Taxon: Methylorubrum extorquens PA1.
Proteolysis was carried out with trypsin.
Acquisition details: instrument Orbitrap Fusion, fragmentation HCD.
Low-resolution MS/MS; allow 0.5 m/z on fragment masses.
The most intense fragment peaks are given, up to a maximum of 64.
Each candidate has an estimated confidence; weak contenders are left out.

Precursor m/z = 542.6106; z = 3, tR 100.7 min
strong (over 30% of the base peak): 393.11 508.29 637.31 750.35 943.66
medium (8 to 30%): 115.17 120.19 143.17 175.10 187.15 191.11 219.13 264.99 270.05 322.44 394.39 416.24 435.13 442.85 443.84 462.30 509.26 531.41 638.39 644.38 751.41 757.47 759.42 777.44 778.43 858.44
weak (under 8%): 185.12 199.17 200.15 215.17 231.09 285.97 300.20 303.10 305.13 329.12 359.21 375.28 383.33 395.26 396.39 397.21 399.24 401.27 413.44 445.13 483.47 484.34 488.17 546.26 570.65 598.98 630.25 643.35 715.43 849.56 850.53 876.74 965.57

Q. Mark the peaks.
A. [(175.10, "y1"), (393.11, "y3"), (508.29, "y4"), (637.31, "y5"), (750.35, "y6"), (849.56, "y7"), (219.13, "b2"), (462.30, "b5"), (777.44, "b8"), (305.13, "y2-NH3"), (416.24, "y7-H2O++"), (300.20, "b3-H2O"), (759.42, "b8-H2O"), (858.44, "b9-H2O"), (191.11, "a2"), (120.19, "immonium F"), (509.26, "y4 isotope"), (638.39, "y5 isotope"), (751.41, "y6 isotope"), (778.43, "b8 isotope")]

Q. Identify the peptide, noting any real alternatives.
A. FAVGSVTDVIEDAFR
Confidence: firm, 99%

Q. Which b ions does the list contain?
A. b2, b5 and b8.

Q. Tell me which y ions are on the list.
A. y1, y3, y4, y5, y6 and y7.